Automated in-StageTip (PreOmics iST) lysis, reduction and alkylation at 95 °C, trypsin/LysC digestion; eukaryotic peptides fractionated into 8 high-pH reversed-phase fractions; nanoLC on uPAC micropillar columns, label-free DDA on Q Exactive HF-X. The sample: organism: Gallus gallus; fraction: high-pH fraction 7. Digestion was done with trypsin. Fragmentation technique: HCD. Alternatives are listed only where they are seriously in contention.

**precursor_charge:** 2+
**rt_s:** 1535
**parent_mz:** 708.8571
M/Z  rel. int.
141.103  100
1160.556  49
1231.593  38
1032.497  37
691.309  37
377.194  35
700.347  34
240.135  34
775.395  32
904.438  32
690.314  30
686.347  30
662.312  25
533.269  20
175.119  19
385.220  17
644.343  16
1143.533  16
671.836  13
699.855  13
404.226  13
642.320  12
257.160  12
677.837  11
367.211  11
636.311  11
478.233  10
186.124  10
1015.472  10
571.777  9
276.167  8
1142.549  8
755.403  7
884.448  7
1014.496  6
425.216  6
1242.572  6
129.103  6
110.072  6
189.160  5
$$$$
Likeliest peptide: (+57.02)-KAQQELEEQTR
Match confidence: 0.60
Other contenders: K(+57.02)AQQELEEQTR (confidence 0.30)
Neutral mass: 1415.700 Da
Peak annotations (top candidate):
y1	175.119
b1	186.124
b2-NH3	240.135
b2	257.160
y2	276.167
b3-H2O	367.211
b3	385.220
y3	404.226
y4	533.269
y9-H2O++	571.777
b5	642.320
y5	662.312
precursor-H2O++	699.855
precursor-NH3++	700.347
b6	755.403
y6	775.395
b7	884.448
y7	904.438
y8-H2O	1014.496
y8-NH3	1015.472
y8	1032.497
y9-H2O	1142.549
y9-NH3	1143.533
y9	1160.556
y10	1231.593